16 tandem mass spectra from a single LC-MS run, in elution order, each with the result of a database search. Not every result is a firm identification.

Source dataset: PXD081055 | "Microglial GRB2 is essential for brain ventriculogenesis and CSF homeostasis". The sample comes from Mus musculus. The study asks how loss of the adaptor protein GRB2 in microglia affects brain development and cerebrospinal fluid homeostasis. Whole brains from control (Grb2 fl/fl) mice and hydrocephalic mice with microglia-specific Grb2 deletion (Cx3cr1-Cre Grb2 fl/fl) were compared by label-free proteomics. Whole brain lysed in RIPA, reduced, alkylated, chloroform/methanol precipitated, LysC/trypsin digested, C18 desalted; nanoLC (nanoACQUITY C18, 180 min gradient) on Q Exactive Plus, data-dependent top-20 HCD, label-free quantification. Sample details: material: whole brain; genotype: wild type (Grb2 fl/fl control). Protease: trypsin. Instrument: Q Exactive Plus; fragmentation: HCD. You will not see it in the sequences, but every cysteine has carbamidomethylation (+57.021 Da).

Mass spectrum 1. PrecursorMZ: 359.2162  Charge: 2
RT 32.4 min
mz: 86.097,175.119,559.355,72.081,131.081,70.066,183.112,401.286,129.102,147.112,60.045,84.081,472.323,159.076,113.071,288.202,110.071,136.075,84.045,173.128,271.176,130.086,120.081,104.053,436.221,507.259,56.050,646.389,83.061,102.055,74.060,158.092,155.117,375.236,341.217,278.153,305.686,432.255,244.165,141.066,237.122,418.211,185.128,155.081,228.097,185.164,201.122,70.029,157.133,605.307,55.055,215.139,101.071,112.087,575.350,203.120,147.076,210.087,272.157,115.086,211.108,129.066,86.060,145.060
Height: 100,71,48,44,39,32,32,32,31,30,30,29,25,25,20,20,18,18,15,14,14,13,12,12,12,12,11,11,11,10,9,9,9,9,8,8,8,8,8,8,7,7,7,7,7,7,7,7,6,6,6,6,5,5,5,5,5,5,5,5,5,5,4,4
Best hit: ASSALLR (confidence 95%)
Molecular formula: C30H56N10O10 | Mass error: -0.3 ppm | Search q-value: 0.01 | Observed mass: 716.418 Da
Assignments:
60.045	immonium S
86.097	immonium L/I
112.087	immonium R-NH3
131.081	a2
141.066	b2-H2O
157.133	internal AL-CO
158.092	y1-NH3
159.076	b2
175.119	y1
185.128	internal AL
228.097	b3-H2O
271.176	y2-NH3
288.202	y2
401.286	y3
472.323	y4
559.355	y5
646.389	y6

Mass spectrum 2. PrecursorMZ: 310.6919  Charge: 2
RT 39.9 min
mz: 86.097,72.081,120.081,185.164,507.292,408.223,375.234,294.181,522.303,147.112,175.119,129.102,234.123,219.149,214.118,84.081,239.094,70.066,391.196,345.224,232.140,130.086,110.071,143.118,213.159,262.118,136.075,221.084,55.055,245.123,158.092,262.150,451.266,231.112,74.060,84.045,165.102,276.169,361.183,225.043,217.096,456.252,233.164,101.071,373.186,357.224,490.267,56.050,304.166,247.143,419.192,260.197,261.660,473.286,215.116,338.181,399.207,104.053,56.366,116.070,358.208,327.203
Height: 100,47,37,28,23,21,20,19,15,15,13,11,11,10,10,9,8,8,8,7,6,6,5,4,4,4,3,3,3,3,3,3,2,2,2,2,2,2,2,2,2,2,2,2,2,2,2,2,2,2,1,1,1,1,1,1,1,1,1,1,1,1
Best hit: no reliable match
Observed mass: 619.369 Da

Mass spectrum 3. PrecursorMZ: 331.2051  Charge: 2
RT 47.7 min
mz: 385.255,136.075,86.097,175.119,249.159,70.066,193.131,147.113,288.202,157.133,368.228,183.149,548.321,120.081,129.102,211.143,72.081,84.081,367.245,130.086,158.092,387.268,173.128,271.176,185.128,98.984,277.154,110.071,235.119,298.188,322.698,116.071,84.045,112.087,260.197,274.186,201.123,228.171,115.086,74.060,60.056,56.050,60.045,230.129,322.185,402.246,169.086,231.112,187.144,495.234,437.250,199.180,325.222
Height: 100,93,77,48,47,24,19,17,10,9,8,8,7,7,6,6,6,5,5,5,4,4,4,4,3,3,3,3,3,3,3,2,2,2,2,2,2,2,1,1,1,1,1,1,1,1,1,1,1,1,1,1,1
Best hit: not identified
Observed mass: 660.396 Da

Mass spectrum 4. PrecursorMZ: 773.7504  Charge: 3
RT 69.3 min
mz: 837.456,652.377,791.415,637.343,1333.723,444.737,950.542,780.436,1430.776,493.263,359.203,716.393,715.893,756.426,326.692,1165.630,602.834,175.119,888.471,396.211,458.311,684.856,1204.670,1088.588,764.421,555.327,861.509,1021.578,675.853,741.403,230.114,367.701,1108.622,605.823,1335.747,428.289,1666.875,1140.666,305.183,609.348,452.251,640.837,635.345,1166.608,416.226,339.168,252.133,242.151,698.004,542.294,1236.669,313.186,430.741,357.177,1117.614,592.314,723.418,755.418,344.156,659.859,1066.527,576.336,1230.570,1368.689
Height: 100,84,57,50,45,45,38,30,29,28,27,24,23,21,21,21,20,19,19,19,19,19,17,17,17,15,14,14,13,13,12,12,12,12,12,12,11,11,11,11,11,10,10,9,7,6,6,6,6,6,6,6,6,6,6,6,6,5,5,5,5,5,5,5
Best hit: unidentified
Observed mass: 2318.229 Da

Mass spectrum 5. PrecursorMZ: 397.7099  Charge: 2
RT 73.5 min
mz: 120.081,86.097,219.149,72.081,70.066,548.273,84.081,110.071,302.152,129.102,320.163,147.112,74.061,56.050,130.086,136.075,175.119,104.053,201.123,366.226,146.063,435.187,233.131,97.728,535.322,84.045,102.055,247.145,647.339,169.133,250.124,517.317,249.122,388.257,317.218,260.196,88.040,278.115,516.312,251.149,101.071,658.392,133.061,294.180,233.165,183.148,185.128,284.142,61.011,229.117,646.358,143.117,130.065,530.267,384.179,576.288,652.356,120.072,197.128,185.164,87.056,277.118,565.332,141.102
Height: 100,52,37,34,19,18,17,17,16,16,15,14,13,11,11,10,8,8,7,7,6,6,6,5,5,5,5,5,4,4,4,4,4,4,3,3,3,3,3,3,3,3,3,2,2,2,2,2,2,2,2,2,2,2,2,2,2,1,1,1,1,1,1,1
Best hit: unknown
Observed mass: 793.405 Da

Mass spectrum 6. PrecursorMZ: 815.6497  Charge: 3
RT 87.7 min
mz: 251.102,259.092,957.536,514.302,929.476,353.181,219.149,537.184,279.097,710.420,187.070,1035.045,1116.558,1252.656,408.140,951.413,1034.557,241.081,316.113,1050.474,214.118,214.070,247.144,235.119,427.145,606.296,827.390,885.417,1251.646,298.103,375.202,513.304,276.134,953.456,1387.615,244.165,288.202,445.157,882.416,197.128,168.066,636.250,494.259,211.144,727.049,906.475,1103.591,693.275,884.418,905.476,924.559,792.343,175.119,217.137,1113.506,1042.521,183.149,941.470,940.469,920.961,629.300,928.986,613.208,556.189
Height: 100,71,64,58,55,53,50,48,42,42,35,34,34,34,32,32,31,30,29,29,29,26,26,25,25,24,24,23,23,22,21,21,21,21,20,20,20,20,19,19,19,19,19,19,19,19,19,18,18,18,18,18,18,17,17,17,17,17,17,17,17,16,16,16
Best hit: no confident match
Observed mass: 2443.927 Da

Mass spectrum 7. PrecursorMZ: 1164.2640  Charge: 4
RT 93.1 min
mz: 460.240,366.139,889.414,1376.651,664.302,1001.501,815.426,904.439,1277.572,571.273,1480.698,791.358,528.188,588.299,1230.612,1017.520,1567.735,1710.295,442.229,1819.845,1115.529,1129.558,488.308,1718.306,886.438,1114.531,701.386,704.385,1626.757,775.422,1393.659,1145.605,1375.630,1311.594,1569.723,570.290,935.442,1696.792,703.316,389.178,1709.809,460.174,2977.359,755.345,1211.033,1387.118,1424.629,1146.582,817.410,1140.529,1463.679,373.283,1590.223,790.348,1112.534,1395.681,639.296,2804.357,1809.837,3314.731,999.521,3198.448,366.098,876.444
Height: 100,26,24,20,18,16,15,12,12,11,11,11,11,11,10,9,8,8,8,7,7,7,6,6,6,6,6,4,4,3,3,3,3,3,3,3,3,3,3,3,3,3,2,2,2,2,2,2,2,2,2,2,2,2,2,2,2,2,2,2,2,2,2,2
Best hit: unidentified
Observed mass: 4653.027 Da

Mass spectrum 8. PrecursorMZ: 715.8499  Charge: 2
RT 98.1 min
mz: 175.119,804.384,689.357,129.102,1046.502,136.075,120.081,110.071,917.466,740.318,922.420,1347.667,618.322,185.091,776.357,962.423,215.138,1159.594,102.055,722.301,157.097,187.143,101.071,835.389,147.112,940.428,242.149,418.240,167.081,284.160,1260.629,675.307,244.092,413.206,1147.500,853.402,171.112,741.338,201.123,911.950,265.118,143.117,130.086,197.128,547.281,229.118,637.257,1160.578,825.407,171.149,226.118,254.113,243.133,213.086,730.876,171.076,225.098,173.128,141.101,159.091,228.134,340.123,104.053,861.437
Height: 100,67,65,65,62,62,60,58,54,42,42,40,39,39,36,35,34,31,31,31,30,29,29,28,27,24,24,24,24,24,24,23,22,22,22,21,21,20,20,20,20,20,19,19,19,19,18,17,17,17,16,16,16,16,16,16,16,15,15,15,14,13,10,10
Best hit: GLINAWTAAENDR (confidence 70%)
Observed mass: 1429.685 Da
Assignments:
102.055	immonium E
143.117	a2
159.091	immonium W
171.112	b2
175.119	y1
675.307	y6
776.357	y7
962.423	y8
1147.500	y10

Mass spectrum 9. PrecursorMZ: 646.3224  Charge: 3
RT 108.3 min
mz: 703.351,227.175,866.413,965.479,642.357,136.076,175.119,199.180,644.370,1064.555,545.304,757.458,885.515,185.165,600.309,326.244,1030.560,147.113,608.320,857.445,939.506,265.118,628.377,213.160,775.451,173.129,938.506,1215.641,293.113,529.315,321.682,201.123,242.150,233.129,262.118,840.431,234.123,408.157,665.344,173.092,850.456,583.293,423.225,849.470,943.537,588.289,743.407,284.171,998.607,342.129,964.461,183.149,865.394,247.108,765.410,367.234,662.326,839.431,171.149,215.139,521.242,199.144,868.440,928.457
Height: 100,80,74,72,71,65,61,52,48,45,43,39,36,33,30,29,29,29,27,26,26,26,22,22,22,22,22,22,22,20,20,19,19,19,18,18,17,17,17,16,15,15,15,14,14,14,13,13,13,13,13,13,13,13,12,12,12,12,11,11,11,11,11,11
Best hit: unidentified
Observed mass: 1935.945 Da

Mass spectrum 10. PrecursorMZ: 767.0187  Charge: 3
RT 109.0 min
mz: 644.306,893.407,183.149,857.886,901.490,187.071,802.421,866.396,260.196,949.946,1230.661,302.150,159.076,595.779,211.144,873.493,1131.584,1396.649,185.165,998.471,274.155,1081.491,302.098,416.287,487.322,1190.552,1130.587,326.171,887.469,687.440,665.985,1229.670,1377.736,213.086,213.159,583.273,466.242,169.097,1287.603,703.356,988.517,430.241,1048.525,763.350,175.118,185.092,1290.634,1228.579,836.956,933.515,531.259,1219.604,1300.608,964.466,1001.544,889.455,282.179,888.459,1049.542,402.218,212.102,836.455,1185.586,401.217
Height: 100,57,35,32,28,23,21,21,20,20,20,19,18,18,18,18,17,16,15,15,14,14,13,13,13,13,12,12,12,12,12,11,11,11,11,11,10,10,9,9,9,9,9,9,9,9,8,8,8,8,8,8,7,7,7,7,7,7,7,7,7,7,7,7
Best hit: unknown
Observed mass: 2298.034 Da
Seems to contain ions of: QRPYSVAVPAFSQGLDDYGAR, charge 3, m/z 766.38; its peaks: y1 175.118, y4 466.242, b7 802.421, y8 866.396, b8 901.490, y10 1081.491, y13 1396.649

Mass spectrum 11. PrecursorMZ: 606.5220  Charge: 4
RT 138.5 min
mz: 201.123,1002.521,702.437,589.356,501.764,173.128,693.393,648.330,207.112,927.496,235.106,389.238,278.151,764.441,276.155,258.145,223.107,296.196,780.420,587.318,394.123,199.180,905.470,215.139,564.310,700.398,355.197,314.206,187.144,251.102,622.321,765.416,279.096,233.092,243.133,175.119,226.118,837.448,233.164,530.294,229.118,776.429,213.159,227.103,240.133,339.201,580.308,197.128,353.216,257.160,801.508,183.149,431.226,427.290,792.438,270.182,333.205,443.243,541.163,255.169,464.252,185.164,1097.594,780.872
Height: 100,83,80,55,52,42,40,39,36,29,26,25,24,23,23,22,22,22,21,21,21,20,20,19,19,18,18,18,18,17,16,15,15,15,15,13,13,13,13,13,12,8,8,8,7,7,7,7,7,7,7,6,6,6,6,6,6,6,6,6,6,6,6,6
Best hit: no reliable match
Observed mass: 2422.059 Da

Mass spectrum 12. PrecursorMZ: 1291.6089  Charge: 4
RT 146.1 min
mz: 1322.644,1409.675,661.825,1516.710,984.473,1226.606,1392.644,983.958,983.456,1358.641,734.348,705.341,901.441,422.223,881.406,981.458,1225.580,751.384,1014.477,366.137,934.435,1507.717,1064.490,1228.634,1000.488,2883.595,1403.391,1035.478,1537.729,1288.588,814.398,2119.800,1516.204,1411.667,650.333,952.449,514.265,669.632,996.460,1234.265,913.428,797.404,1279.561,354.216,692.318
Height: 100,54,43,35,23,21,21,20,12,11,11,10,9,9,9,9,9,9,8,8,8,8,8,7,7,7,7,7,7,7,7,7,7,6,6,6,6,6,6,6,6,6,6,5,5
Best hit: unidentified
Observed mass: 5162.406 Da

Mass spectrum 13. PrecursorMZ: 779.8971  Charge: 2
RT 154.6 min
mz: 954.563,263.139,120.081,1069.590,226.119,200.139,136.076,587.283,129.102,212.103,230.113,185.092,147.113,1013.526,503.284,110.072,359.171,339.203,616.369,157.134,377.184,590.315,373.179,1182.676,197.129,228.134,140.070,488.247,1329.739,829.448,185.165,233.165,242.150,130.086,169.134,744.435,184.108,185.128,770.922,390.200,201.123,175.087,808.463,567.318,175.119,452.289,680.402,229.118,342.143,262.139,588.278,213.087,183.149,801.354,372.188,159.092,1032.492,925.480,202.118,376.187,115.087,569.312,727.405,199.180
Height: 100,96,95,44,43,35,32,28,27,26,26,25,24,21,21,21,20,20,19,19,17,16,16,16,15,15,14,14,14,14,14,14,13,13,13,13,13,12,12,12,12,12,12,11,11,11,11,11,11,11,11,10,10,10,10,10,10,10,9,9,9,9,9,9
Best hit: no confident match
Observed mass: 1557.780 Da

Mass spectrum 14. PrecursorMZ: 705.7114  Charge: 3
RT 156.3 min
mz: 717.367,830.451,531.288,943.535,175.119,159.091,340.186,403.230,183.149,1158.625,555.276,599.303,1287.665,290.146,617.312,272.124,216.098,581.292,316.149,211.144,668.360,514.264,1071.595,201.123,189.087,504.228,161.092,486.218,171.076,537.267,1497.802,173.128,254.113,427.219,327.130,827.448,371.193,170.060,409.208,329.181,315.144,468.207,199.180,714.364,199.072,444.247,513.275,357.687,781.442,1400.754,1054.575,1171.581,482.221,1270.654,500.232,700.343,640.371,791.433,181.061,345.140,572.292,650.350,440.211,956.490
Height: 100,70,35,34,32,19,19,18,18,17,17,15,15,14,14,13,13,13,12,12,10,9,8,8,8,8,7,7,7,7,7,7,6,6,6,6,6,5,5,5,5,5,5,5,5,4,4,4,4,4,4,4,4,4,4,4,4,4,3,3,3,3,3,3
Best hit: TSTVDLPIESQLLWQLDR picked at isotope +1 (confidence 90%)
Molecular formula: C94H152N24O31 | Observed mass: 2114.112 Da (M+1 peak)
Assignments:
159.091	immonium W
161.092	a2
171.076	b2-H2O
173.128	internal TV-CO
175.119	y1
183.149	internal LP-CO
189.087	b2
201.123	internal TV
211.144	internal LP
216.098	internal SQ
272.124	b3-H2O
290.146	y2
315.144	internal WQ
316.149	internal TVD
327.130	internal ESQ-H2O
329.181	internal SQL
340.186	internal PIE
345.140	internal ESQ
371.193	b4-H2O
403.230	y3
427.219	internal PIES
486.218	b5-H2O
504.228	b5
513.275	y4-H2O
514.264	y4-NH3
531.288	y4
555.276	internal PIESQ
599.303	b6-H2O
617.312	b6
668.360	internal PIESQL
700.343	y5-NH3
714.364	b7
717.367	y5
827.448	b8
830.451	y6
943.535	y7
956.490	b9
1054.575	y8-NH3
1071.595	y8
1158.625	y9
1171.581	b11
1287.665	y10
1400.754	y11
1497.802	y12

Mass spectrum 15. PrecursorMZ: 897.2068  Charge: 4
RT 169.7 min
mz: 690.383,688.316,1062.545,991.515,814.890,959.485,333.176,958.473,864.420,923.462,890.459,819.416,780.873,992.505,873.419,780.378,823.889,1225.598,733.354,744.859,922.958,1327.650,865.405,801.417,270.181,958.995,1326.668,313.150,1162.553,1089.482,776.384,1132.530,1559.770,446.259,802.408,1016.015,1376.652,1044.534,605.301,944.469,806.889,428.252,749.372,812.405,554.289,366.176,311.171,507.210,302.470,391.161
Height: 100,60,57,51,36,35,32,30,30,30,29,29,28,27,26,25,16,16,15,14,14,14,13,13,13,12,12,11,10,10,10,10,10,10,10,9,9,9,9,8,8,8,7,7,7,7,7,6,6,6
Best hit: no confident match
Observed mass: 3584.798 Da
Seems to contain ions of: VKVENHYDFQDIASVVALTQTYATAEPFIDAK, charge 4, m/z 896.70; its peaks: y3 333.176, y4 446.259, y6 690.383, y8 890.459, y9 991.515, y10 1062.545

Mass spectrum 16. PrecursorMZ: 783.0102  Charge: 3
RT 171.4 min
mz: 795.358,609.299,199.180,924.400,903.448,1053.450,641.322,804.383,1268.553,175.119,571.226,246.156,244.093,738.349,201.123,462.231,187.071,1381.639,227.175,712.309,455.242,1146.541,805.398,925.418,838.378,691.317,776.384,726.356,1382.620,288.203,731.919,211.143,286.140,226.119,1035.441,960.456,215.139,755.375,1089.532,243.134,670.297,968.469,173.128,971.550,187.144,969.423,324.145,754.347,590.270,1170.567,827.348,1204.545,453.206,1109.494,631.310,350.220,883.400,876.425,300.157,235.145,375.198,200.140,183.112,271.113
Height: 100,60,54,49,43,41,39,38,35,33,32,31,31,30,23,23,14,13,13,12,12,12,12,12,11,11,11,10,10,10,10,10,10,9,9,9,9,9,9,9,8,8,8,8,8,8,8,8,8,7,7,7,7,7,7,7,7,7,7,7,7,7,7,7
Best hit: unassigned
Observed mass: 2346.009 Da
Seems to contain ions of: AFVHWYVGEGM[Oxidation]EEGEFSEAR, charge 3, m/z 782.67; its peaks: y1 175.119, y2 246.156, y3 375.198, b4 455.242, y4 462.231, y5 609.299, b5 641.322, y7 795.358, b6 804.383, b7 903.448, y8 924.400, y9 1053.450, b10 1146.541